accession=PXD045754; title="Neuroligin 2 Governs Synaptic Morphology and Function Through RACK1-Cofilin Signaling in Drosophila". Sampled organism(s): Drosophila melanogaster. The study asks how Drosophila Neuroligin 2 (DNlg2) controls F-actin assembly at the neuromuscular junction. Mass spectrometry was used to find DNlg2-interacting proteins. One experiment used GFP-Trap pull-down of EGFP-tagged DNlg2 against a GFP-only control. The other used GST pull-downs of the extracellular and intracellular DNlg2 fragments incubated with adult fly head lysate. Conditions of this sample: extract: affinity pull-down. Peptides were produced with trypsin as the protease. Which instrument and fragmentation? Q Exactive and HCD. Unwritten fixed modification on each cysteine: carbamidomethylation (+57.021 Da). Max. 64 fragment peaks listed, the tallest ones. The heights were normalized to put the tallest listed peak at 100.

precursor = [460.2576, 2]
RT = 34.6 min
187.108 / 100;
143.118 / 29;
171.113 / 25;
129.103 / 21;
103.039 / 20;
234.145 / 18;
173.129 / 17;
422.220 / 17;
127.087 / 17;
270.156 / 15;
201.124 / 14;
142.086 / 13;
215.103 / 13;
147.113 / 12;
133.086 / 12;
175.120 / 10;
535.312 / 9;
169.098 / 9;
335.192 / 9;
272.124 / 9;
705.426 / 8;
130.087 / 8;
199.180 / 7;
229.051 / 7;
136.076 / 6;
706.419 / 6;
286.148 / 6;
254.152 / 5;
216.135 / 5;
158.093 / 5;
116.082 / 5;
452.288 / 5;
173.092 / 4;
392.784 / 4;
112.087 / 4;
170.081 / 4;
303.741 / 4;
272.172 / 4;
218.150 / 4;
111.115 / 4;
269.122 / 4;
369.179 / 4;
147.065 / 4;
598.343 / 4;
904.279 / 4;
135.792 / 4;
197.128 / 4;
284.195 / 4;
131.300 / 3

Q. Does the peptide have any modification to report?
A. No modification to report.

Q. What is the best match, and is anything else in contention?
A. DVGILSTSK - 99%

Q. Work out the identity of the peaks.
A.
129.103 → y(1)-H2O
130.087 → y(1)-NH3
147.113 → y(1)
187.108 → a(2)
215.103 → b(2)
216.135 → y(2)-H2O
234.145 → y(2)
272.124 → b(3)
284.195 → int(GIL)
335.192 → y(3)
422.220 → y(4)
535.312 → y(5)

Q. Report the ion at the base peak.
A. m/z 187.108: a(2), the first 2 residues (DV), charge 1+, minus CO.